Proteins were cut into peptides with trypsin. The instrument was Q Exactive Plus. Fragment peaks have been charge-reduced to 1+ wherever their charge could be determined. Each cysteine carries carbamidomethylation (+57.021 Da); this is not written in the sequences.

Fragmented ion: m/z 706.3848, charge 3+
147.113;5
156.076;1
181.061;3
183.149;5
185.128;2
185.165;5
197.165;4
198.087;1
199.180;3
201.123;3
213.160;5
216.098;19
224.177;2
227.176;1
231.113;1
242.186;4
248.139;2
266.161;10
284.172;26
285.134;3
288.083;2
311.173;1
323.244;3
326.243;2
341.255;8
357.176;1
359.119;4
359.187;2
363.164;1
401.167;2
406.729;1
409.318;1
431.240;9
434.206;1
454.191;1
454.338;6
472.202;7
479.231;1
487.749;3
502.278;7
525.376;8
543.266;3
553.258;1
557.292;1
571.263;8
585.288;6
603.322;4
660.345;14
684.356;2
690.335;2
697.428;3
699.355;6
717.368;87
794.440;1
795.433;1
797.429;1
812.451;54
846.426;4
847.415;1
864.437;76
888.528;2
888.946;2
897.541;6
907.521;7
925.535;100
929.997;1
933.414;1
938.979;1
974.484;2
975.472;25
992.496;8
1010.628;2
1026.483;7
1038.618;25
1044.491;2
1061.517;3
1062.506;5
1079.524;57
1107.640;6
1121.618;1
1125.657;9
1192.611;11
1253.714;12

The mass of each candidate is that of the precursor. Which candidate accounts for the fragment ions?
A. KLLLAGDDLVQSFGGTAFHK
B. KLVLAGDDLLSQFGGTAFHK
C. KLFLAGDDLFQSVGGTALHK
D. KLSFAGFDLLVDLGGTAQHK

Selected: B, KLVLAGDDLLSQFGGTAFHK. Matching the b and y ions to the spectrum gives 13 for A, 24 for B, 3 for C and 3 for D.

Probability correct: 0.99
Peak annotations: 147.113 y1; 185.128 int LA; 185.165 int LV-CO; 198.087 int SQ-H2O; 199.180 int LL-CO; 201.123 int LS; 213.160 int LV; 216.098 int SQ; 224.177 b2-H2O; 227.176 int LL; 242.186 b2; 266.161 y2-H2O; 284.172 y2; 285.134 int FH; 288.083 int GDD; 323.244 b3-H2O; 326.243 int LVL; 341.255 b3; 357.176 int LAGD; 359.119 int AGDD; 359.187 y7^2; 363.164 int SQF; 401.167 int GDDL; 406.729 b8^2; 431.240 y3; 454.338 b4; 487.749 y9-H2O^2; 502.278 y4; 525.376 b5; 603.322 y5; 660.345 y6; 697.428 b7; 699.355 y7-H2O; 717.368 y7; 794.440 b8-H2O; 812.451 b8; 846.426 y8-H2O; 847.415 y8-NH3; 864.437 y8; 888.946 y17^2; 897.541 a9; 907.521 b9-H2O; 925.535 b9; 974.484 y9-H2O; 975.472 y9-NH3; 992.496 y9; 1010.628 a10; 1038.618 b10; 1061.517 y10-H2O; 1062.506 y10-NH3; 1079.524 y10; 1107.640 b11-H2O; 1125.657 b11; 1192.611 y11; 1253.714 b12